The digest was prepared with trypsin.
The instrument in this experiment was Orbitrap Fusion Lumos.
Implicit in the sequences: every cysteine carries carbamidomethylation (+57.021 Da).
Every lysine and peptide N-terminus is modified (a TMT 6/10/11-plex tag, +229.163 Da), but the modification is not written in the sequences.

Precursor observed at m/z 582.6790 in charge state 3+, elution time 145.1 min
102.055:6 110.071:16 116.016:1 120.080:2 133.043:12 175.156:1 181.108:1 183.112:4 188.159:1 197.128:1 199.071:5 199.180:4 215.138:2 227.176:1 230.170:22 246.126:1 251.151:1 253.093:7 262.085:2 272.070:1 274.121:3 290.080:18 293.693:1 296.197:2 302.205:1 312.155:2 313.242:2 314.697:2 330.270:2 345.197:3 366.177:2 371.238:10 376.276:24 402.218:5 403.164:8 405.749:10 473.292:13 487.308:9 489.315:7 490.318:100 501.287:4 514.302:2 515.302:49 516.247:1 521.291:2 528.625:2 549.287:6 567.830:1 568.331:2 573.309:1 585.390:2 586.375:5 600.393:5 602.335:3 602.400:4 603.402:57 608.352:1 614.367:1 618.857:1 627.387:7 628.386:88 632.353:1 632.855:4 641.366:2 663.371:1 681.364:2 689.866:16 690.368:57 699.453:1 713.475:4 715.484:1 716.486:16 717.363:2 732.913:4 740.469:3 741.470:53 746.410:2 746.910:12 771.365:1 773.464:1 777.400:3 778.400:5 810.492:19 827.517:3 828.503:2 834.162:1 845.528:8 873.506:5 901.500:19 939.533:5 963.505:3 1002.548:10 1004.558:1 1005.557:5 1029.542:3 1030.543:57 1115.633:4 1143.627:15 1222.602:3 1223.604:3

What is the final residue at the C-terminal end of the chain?
K (lysine).

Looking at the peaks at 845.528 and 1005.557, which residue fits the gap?
Gap of 160.029 observed, consistent with residue mass 160.031 for cysteine (C) with carbamidomethylation.

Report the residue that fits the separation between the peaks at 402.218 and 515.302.
The spacing of 113.084 matches leucine or isoleucine (L/I), whose residue mass is 113.084.

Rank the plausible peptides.
#1 DGIILCELINK | 0.99

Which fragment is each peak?
490.318 (y2), 628.386 (b4), 1030.543 (b7), 603.402 (y3), 741.470 (b5), 515.302 (b3), 376.276 (y1), 230.170 (intact tag), 901.500 (b6), 290.080 (internal CE), 716.486 (y4), 1143.627 (b8), 473.292 (y2-NH3), 133.043 (imm C(cam)), 1002.548 (a7), 487.308 (a3), 845.528 (y5), 403.164 (internal LCE), 102.055 (imm E), 600.393 (a4), 586.375 (y3-NH3), 402.218 (b2), 1005.557 (y6), 873.506 (a6), 713.475 (a5), 1115.633 (a8), 199.180 (internal II-CO), 345.197 (b1), 274.121 (internal LC), 827.517 (y5-H2O), 262.085 (internal CE-CO), 828.503 (y5-NH3), 585.390 (y3-H2O), 293.693 (y3-NH3++), 246.126 (internal LC-CO), 272.070 (internal CE-H2O), 516.247 (internal ILCE), 302.205 (y3++), 699.453 (y4-NH3), 227.176 (internal II)

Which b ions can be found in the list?
b1, b2, b3, b4, b5, b6, b7 and b8.